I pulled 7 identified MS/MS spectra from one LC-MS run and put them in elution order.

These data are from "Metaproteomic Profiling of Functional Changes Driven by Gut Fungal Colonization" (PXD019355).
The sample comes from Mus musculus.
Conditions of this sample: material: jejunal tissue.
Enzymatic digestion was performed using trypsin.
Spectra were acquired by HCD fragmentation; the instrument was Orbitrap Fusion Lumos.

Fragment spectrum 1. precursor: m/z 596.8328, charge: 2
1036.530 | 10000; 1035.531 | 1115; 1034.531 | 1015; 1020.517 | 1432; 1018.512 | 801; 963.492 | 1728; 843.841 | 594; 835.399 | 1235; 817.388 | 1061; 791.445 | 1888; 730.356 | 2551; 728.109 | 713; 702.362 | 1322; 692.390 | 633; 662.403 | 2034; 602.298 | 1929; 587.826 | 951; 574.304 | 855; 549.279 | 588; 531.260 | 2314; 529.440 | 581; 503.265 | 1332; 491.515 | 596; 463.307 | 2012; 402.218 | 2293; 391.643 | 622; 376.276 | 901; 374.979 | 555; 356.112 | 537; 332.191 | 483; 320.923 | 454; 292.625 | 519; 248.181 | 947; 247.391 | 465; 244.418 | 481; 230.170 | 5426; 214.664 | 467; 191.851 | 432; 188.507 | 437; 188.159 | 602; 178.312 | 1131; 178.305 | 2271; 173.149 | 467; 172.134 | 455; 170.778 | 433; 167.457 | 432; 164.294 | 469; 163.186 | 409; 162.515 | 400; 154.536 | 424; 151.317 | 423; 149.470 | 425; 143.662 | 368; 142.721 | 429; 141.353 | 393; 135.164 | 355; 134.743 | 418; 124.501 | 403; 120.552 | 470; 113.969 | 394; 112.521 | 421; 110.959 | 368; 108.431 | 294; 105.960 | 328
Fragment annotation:
intact tag	230.170
y1	376.276
b2	402.218
y2	463.307
a3	503.265
b3	531.260
a4	574.304
parent-H2O 2+	587.826
b4	602.298
y4	662.403
a5	702.362
b5	730.356
y5	791.445
b6	817.388
Potential peptides:
  [+229.1629]-GDEAQSK[+229.1629] [very likely]
Theoretical neutral mass: 1191.6501 Da; Specificity: one end was not made by the enzyme

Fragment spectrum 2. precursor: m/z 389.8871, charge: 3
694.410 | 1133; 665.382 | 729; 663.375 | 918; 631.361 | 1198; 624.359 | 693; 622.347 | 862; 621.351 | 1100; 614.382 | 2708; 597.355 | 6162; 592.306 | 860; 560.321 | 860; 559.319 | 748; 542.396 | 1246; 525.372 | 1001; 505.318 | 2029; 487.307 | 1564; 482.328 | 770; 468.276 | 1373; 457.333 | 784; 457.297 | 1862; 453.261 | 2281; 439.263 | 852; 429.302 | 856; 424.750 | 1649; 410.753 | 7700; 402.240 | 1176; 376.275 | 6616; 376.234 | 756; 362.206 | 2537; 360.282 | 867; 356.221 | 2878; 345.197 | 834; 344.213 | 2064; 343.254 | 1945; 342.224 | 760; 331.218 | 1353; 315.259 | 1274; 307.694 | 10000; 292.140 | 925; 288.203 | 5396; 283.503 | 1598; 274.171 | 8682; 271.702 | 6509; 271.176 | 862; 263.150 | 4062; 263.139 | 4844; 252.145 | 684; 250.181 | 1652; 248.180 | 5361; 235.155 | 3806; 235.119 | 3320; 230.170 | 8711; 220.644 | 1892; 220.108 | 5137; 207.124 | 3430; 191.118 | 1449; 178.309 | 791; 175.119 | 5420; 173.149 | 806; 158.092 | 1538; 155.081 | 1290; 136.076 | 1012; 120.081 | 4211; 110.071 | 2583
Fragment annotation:
H immonium	110.071
F immonium	120.081
intact tag	230.170
b2 2+	250.181
y2	263.139
internal PHG	292.140
b3 2+	307.694
a1	315.259
b1	343.254
b4 2+	356.221
b5 2+	424.750
b6 2+	453.261
b2-NH3	482.328
b3-NH3	597.355
b3	614.382
b4-NH3	694.410
Potential peptides:
  [+229.1629]-IRDPHGPF [near certain]
Theoretical neutral mass: 1166.6399 Da; Taxon: Mus musculus; Specificity: one end was not made by the enzyme

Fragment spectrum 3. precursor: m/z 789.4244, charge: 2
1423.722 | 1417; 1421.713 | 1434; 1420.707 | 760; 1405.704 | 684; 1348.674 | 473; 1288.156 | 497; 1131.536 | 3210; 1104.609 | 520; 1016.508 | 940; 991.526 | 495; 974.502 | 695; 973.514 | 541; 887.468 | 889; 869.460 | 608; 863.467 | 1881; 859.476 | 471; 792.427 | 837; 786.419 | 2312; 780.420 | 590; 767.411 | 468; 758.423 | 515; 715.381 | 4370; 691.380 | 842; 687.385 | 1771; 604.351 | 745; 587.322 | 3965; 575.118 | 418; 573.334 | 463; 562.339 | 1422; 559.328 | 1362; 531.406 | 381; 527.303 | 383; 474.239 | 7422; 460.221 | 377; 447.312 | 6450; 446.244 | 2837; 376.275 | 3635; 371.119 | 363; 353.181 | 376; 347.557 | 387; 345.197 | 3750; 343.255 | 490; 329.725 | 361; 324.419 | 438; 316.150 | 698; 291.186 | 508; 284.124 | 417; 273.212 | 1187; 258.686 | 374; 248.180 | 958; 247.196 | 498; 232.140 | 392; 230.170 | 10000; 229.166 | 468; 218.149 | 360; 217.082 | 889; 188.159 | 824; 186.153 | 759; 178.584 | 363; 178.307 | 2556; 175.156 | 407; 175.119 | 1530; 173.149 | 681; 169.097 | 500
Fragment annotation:
intact tag	230.170
b1	345.197
y1	376.275
a2	446.244
y2	447.312
b2	474.239
a3	559.328
y3	562.339
b3	587.322
a4	687.385
y4	691.380
b4	715.381
a5	758.423
parent-H2O 2+	780.420
b5	786.419
y5	792.427
a6	859.476
y6	863.467
b6-H2O	869.460
b6	887.468
y7-H2O	973.514
y7-NH3	974.502
y7	991.526
b7	1016.508
y8	1104.609
b8	1131.536
Potential peptides:
  [+229.1629]-DELQATEDAK[+229.1629] [near certain]
Theoretical neutral mass: 1576.8350 Da; Specificity: one end was not made by the enzyme

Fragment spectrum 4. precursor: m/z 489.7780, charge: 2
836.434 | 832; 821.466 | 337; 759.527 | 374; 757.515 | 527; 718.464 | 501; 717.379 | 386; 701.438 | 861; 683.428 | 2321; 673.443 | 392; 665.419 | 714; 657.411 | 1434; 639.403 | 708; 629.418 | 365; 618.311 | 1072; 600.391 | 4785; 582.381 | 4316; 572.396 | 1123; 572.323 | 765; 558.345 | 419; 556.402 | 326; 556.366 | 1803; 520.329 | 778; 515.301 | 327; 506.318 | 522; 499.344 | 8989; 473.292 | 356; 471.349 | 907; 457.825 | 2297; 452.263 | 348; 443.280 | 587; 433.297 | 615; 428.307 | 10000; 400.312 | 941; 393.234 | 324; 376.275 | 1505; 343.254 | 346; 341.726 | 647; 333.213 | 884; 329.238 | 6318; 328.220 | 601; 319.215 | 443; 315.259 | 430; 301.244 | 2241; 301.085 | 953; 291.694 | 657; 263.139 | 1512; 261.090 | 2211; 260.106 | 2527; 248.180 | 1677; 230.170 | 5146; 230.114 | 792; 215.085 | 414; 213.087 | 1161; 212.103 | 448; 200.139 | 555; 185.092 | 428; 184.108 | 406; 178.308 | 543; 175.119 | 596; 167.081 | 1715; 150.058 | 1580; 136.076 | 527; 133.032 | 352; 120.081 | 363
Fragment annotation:
y1	150.058
internal TQ-H2O	212.103
internal TQ	230.114
intact tag	230.170
y2-H2O	260.106
y2-NH3	261.090
a1	301.244
b1	329.238
a2	400.312
b2	428.307
a3	471.349
b3	499.344
a4	572.396
b4-H2O	582.381
b4	600.391
a5	673.443
b5-H2O	683.428
b5	701.438
Potential peptides:
  [+229.1629]-VVATTQM [near certain]
Theoretical neutral mass: 977.5419 Da; Taxon: Mus musculus; Specificity: one end was not made by the enzyme

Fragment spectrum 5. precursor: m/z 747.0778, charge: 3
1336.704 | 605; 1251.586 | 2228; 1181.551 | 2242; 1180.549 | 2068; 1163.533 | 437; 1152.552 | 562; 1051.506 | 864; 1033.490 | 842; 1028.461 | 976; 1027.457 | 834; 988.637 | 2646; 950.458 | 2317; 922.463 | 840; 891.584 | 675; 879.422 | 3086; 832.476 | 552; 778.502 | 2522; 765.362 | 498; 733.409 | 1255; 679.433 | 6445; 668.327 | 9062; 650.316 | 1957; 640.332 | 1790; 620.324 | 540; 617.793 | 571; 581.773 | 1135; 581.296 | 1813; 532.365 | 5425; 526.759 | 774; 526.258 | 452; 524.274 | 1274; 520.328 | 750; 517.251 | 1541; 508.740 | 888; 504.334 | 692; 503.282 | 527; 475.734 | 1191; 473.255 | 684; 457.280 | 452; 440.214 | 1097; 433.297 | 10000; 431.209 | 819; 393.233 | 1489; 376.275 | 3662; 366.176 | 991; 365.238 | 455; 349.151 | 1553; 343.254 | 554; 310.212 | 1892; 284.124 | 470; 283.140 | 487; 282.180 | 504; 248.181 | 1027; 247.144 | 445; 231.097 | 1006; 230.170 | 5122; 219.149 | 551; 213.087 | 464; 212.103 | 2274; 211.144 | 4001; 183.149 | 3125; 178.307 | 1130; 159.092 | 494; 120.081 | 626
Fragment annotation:
F immonium	120.081
internal PL-CO	183.149
internal PL	211.144
internal PN	212.103
internal TE-H2O	213.087
internal VF-CO	219.149
intact tag	230.170
internal TE	231.097
internal VF	247.144
internal APL	282.180
internal PNA	283.140
internal PLV	310.212
a1	365.238
y1	376.275
b1	393.233
y2	433.297
internal PLVF	457.280
b2	524.274
y3	532.365
b3	581.296
a4	640.332
b4-H2O	650.316
b4	668.327
y4	679.433
y5	778.502
b6	879.422
y6	891.584
a7	922.463
b7	950.458
y7	988.637
b8-H2O	1033.490
b8	1051.506
a9	1152.552
b9	1180.549
b9 13C	1181.551
b10	1251.586
Potential peptides:
  [+229.1629]-YMGSPNATEAPLVFVGK[+229.1629] [near certain]
Theoretical neutral mass: 2238.2124 Da; Taxon: Mus musculus; Specificity: one end was not made by the enzyme

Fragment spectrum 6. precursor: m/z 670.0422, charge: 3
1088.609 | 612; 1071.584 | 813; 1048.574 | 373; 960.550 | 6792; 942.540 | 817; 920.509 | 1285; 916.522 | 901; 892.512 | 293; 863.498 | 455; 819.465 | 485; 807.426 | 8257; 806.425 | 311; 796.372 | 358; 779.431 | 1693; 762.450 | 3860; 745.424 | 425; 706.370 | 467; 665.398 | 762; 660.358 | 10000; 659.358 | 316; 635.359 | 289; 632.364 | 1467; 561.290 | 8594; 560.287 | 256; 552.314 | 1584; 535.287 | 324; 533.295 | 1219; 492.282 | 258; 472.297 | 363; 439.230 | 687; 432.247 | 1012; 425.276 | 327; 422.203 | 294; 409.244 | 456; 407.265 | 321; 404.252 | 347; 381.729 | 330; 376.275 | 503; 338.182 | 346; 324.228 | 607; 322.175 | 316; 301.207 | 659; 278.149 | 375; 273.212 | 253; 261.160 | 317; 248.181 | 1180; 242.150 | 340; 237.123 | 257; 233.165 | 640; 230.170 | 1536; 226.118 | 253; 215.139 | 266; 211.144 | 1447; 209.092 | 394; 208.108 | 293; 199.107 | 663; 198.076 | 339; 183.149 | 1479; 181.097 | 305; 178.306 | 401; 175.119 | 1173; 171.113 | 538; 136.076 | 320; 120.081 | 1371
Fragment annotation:
F immonium	120.081
Y immonium	136.076
internal PT-CO	171.113
y1	175.119
internal PT-H2O	181.097
internal PI-CO	183.149
internal PT	199.107
internal PI	211.144
internal IT	215.139
internal QP	226.118
intact tag	230.170
internal FI-CO	233.165
internal IQ	242.150
internal FI	261.160
a1	273.212
b1	301.207
internal PII	324.228
y2	338.182
y6 2+	381.729
a2	404.252
internal PTPI	409.244
y3-NH3	422.203
internal TPII	425.276
b2	432.247
y3	439.230
a3	533.295
y4-NH3	535.287
y4	552.314
b3	561.290
a4	632.364
b4	660.358
y5	665.398
y6-NH3	745.424
y6	762.450
a5	779.431
b5	807.426
y7	863.498
a6	892.512
b6	920.509
y8-H2O	942.540
y8	960.550
b7	1048.574
y9-NH3	1071.584
y9	1088.609
Potential peptides:
  [+229.1629]-AMEVFIQPTPIITYR [near certain]
Theoretical neutral mass: 2007.1066 Da; Taxon: Mus musculus; Specificity: one end was not made by the enzyme

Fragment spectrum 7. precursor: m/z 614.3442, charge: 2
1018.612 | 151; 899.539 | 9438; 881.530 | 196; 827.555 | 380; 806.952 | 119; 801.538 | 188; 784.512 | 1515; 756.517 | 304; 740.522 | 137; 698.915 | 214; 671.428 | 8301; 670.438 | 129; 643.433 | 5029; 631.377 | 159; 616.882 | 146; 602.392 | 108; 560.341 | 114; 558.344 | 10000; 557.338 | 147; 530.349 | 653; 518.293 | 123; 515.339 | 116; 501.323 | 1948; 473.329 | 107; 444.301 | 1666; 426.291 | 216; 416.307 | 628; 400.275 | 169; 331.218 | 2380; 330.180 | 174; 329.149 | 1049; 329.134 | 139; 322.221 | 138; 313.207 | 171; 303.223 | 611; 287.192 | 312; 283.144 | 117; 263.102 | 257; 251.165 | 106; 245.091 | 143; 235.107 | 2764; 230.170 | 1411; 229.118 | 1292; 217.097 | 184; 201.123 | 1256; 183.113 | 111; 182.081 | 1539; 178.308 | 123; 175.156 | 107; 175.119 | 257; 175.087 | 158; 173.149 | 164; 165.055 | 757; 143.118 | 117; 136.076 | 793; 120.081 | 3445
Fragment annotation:
F immonium	120.081
Y immonium	136.076
y1	182.081
internal LD-CO	201.123
internal LD	229.118
intact tag	230.170
internal DF-CO	235.107
internal DF	263.102
a1	303.223
y2	329.149
b1	331.218
a2	416.307
b2-H2O	426.291
b2	444.301
a3	473.329
b3	501.323
a4	530.349
b4	558.344
a5	643.433
b5	671.428
a6	756.517
b6	784.512
b7-H2O	881.530
b7	899.539
Potential peptides:
  [+229.1629]-TIGGILDFY [near certain]
Theoretical neutral mass: 1226.6750 Da; Specificity: one end was not made by the enzyme